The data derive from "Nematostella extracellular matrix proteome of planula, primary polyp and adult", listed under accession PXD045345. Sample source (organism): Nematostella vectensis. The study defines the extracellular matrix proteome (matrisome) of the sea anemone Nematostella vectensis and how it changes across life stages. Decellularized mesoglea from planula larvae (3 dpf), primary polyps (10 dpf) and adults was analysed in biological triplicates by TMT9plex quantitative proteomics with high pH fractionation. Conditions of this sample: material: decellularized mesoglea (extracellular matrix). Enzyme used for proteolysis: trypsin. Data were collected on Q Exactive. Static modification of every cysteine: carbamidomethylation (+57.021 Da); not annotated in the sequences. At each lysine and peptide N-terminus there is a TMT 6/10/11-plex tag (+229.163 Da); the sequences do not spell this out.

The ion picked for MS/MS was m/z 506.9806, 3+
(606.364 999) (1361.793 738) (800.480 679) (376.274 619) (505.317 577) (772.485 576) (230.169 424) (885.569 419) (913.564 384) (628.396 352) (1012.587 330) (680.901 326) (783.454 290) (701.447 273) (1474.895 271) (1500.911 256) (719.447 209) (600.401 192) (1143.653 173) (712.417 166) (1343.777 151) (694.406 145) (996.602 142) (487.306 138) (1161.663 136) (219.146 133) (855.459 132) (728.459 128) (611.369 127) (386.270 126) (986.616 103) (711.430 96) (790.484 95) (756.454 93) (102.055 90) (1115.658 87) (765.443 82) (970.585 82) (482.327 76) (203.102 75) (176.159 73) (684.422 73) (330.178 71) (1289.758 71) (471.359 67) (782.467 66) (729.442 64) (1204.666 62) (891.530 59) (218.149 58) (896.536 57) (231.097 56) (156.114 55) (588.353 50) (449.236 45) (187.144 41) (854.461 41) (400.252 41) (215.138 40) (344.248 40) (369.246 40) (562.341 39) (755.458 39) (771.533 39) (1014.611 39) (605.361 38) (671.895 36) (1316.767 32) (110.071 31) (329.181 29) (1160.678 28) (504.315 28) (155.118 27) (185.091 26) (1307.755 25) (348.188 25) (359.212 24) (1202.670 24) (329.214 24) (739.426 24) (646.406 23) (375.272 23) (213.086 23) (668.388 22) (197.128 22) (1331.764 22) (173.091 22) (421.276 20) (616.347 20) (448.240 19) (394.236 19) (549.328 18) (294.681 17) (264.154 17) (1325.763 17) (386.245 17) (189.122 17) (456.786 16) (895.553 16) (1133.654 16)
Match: RLETALTEK
Assignment confidence: 99%
Modified residues: only the fixed ones
Theoretical neutral mass: 1517.9183 Da
Error: +1.1 ppm
Share of listed intensity explained: 65%
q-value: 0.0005
Protein match: Uncharacterized protein (NEMVEDRAFT_v1g221287, A7T2A4)
Location: 688-696
Precursor neutral mass: 1517.920 Da
Peak labels: y3+ = 606.364, b5+ = 800.480, y1+ = 376.274, y2+ = 505.317, a5+ = 772.485, cleaved tag = 230.169, a6+ = 885.569, b6+ = 913.564, b3+ = 628.396, b5-NH3+ = 783.454, a4+ = 701.447, y4+ = 719.447, a3+ = 600.401, b8+ = 1143.653, b4-NH3+ = 712.417, b7-H2O+ = 996.602, y2-H2O+ = 487.306, b3-NH3+ = 611.369, b1+ = 386.270, a7+ = 986.616, b4-H2O+ = 711.430, y5+ = 790.484, immonium E = 102.055, a8+ = 1115.658, b2-NH3+ = 482.327, internal ET-CO = 203.102, a2+ = 471.359, b5-H2O+ = 782.467, b4+ = 729.442, y6+ = 891.530, b6-NH3+ = 896.536, internal ET = 231.097, y3-H2O+ = 588.353, internal LT-CO = 187.144, internal LT = 215.138, b7+ = 1014.611, internal ET-H2O = 213.086, internal LT-H2O = 197.128, internal TA = 173.091, y3-H2O++ = 294.681, b6-H2O+ = 895.553, y8+ = 1133.654